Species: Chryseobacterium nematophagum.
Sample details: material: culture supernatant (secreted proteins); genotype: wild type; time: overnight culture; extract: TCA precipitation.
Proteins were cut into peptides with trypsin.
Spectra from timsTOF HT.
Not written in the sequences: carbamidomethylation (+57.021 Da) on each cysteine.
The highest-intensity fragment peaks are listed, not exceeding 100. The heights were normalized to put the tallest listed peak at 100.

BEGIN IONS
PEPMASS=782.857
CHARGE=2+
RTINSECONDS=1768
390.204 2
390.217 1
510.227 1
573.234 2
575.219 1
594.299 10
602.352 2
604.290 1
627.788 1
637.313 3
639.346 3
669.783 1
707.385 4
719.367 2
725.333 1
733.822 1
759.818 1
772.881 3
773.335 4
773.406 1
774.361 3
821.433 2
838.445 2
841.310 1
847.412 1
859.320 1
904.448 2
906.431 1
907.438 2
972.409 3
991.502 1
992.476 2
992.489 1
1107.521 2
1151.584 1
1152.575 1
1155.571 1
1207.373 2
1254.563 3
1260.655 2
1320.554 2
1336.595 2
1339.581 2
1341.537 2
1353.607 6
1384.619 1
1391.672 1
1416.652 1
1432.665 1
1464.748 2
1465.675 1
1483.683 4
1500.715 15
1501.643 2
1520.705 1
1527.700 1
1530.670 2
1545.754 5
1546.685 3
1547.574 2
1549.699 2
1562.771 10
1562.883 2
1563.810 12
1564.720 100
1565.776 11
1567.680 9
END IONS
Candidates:
* (pyro)-QVTM(ox)NGNNLGFTGGR, probability 90%
Theoretical neutral mass: 1563.7100 Da
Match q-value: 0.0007
Measured neutral mass: 1563.699 Da
Order not shown by the fragments: Q1-N5, G6-N7, G10-F11, T12-R15
Peak assignments: 390.204 is y4; 573.234 is b5; 594.299 is y6; 707.385 is y7; 774.361 is precursor-NH3^2; 821.433 is y8; 841.310 is b8-NH3; 992.489 is y10; 1336.595 is y13-H2O; 1564.720 is precursor